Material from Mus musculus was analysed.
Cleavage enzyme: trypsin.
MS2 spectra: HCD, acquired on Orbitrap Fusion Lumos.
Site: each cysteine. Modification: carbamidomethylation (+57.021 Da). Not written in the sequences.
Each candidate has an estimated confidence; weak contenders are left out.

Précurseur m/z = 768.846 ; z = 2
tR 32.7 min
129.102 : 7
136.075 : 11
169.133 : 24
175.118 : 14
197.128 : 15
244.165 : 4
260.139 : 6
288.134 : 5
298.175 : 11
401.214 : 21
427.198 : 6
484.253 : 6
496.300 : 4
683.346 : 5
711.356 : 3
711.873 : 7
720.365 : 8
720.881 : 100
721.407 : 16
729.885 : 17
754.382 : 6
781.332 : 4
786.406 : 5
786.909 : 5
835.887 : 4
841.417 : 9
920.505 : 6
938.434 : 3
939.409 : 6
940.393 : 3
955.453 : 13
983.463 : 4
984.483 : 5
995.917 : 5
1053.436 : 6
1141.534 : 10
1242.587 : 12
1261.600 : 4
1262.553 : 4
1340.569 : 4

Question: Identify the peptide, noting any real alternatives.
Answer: {"PVTWNSAAQT[Phospho]PER": 0.99}

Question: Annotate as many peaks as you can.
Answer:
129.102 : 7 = ?
136.075 : 11 = ?
169.133 : 24 = a(2)
175.118 : 14 = y(1)
197.128 : 15 = b(2)
244.165 : 4 = ?
260.139 : 6 = internal-TW-28
288.134 : 5 = internal-TW
298.175 : 11 = b(3)
401.214 : 21 = y(3)
427.198 : 6 = ?
484.253 : 6 = b(4)
496.300 : 4 = ?
683.346 : 5 = y(6)-98
711.356 : 3 = ?
711.873 : 7 = ?
720.365 : 8 = ?
720.881 : 100 = ?
721.407 : 16 = ?
729.885 : 17 = ?
754.382 : 6 = y(7)-98
781.332 : 4 = y(6)
786.406 : 5 = ?
786.909 : 5 = ?
835.887 : 4 = ?
841.417 : 9 = y(8)-98
920.505 : 6 = ?
938.434 : 3 = b(9)-17
939.409 : 6 = y(8)
940.393 : 3 = ?
955.453 : 13 = b(9)
983.463 : 4 = ?
984.483 : 5 = ?
995.917 : 5 = ?
1053.436 : 6 = y(9)
1141.534 : 10 = y(10)-98
1242.587 : 12 = y(11)-98
1261.600 : 4 = ?
1262.553 : 4 = ?
1340.569 : 4 = y(11)

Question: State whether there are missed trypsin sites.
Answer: There are none.

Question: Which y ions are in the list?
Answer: y1, y3, y6, y8, y9 and y11.

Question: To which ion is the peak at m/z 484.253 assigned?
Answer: m/z 484.253 corresponds to b(4), i.e. the first 4 residues (PVTW), charge 1+.

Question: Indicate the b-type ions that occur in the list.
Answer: b2, b3, b4 and b9.